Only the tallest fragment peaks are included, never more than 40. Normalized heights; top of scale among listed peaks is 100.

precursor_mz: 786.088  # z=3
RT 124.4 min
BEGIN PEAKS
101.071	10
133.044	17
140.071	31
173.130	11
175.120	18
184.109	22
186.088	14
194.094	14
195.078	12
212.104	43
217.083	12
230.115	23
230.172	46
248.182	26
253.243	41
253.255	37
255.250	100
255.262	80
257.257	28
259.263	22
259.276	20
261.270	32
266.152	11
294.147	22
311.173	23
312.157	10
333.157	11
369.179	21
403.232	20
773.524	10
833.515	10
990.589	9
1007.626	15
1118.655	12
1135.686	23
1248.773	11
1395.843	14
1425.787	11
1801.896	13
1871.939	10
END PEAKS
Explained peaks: 175.120 -> y1, 773.524 -> y4, 1007.626 -> y6, 1135.686 -> y7, 1248.773 -> y8, 1395.843 -> y9, 230.115 -> b2, 1118.655 -> y7-NH3, 212.104 -> b2-H2O, 311.173 -> b3-H2O, 312.157 -> b3-NH3, 101.071 -> a1, 333.157 -> internal-GQF, 133.044 -> imm. C(cam), 230.172 -> tag ion
First choice: QTVAC[Carbamidomethyl]SEGQFLQSFK[TMT6plex]LQR (0.90)
Chemical formula: C100[13C]4H167N28[15N]O31S | Matched intensity: 31% | Backbone bonds with an ion: 7 of 17 | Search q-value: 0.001 | Precursor neutral mass: 2355.242 Da | Order not shown by the fragments: Q1-T2, V3-Q9, S13-F14, K15-Q17

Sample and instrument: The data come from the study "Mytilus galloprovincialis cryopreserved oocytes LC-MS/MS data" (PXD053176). The sample was prepared from Mytilus galloprovincialis. The study tests how two cryoprotectants, dimethyl sulfoxide and ethylene glycol, affect Mediterranean mussel oocytes, either alone with flash freezing or followed by monitored slow freezing, against seawater controls. Oocytes from four females were split into five treatments. The 20 samples were TMT-labelled and pooled, so each run holds a mix of conditions. Conditions of this sample: material: oocytes; multiplexed conditions: seawater control, DMSO 1.5 M, ethylene glycol 1.5 M, each cryoprotectant with flash freezing or monitored slow freezing; fraction: 8. The proteins underwent trypsin digestion. Spectra were acquired on LTQ Orbitrap Elite.